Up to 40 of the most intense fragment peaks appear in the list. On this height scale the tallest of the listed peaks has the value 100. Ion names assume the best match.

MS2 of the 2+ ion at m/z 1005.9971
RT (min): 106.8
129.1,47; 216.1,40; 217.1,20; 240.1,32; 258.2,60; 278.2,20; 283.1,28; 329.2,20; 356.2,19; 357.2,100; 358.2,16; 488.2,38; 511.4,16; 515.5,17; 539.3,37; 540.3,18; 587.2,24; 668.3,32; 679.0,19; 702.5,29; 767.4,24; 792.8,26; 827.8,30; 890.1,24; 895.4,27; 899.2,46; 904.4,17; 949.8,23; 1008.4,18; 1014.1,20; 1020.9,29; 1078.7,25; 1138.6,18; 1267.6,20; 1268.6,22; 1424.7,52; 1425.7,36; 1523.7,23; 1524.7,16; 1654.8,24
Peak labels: 278.2 [y2 +MK]; 668.3 [y5 +FNE]; 767.4 [y6 +V]; 895.4 [y7 +K]; 1008.4 [y8 +I]; 1424.7 [y12]; 1523.7 [y13 +V]; 1654.8 [y14 +M]; 827.8 [y14++]; 949.8 [y17++ +SGV]; 258.2 [b3 +[+42.0106]-ASG]; 357.2 [b4 +V]; 488.2 [b5 +M]; 587.2 [b6 +V]; 904.4 [b9 +SDD]; 129.1 [y1-H2O]; 240.1 [b3-H2O]; 329.2 [a4]; 358.2 [b4 13C]; 1425.7 [y12 13C]; 1524.7 [y13 13C]
Match: [+42.0106]-ASGVMVSDDVIKVFNEMK
Match probability: 0.99
Mods: acetylation on the N-terminus
Molecular formula: C87H143N21O29S2
Error: -0.3 ppm
Intensity explained: 59%

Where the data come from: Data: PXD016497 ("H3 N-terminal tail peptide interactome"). Material from Xenopus laevis was analysed. Proteins were subjected to digestion with trypsin. Run on Orbitrap Fusion, fragmented with HCD. Fragment tolerance: 0.5 m/z.